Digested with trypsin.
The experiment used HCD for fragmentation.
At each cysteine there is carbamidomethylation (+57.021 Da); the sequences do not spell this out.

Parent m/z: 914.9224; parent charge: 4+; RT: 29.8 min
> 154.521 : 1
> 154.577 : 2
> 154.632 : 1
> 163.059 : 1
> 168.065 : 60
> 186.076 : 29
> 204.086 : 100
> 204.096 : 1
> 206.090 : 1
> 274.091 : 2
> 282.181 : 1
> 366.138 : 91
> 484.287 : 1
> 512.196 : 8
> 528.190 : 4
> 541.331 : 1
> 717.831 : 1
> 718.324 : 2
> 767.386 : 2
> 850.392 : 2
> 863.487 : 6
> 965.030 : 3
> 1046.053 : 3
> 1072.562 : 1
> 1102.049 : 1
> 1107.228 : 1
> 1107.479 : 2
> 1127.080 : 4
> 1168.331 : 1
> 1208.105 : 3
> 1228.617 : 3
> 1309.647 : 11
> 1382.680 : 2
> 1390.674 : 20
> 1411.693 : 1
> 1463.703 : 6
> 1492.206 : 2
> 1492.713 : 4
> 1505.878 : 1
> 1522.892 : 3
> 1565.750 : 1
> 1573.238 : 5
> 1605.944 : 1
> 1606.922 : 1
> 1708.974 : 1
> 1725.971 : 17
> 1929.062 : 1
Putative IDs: unknown
Measured neutral mass: 3655.660 Da